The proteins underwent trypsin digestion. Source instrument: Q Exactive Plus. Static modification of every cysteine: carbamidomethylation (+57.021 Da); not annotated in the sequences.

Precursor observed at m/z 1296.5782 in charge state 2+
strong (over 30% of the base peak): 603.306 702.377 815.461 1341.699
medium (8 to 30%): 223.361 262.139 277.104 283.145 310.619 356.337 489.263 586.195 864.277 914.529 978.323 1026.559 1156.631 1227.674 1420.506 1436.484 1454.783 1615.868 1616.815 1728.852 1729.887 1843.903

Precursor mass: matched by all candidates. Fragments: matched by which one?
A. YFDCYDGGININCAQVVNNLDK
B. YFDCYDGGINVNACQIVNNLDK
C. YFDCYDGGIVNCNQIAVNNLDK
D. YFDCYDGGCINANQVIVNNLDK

D, i.e. YFDCYDGGCINANQVIVNNLDK.

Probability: 99%
What each peak is: 262.139 is y2, 489.263 is y4, 603.306 is y5, 702.377 is y6, 815.461 is y7, 914.529 is y8, 1156.631 is y10, 1227.674 is y11, 1341.699 is y12, 1454.783 is y13, 1728.852 is y16, 1843.903 is y17, 586.195 is b4, 864.277 is b6, 978.323 is b8, 283.145 is a2